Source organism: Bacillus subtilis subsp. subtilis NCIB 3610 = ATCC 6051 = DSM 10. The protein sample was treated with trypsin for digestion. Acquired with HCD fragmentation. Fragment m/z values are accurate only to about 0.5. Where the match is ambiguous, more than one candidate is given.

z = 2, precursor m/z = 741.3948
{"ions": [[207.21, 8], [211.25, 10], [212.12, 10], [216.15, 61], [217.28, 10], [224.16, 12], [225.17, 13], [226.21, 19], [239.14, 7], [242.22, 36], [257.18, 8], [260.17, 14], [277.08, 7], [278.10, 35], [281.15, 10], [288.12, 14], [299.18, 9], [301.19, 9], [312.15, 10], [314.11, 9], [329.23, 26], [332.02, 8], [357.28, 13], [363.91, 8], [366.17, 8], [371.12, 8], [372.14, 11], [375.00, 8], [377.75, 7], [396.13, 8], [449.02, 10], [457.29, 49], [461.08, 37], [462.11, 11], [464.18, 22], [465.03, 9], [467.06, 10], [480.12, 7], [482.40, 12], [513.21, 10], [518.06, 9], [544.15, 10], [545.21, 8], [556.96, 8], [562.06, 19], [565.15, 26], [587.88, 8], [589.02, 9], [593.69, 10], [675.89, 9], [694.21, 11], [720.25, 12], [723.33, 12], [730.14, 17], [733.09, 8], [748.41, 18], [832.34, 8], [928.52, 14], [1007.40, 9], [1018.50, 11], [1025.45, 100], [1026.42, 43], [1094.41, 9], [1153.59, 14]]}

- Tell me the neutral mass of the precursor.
  1480.775 Da, from (m/z − 1.00728) × 2.

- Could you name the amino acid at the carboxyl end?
  Lysine, written K.

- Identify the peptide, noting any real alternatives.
  KLSKPSFETWMK
Conf.: firm

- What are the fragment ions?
  * 278.10 = y2
* 464.18 = y3
* 565.15 = y4
* 694.21 = y5
* 928.52 = y7
* 1025.45 = y8
* 513.21 = y8 2+
* 1153.59 = y9
* 242.22 = b2
* 329.23 = b3
* 457.29 = b4
* 1018.50 = b9
* 260.17 = y2-H2O
* 1007.40 = y8-H2O
* 224.16 = b2-H2O
* 225.17 = b2-NH3
* 312.15 = b3-NH3
* 301.19 = a3
* 465.03 = y3 iso1
* 1026.42 = y8 iso1

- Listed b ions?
  b2, b3, b4 and b9.

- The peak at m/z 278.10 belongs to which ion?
  m/z 278.10 is identified as y2, representing the last 2 residues (MK), charge 1+.

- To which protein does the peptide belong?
  Chromosomal replication initiator protein DnaA (dnaA, P05648), residues 18 to 29.

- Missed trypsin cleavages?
  The missed-cleavage count is 1, with no cut after K1.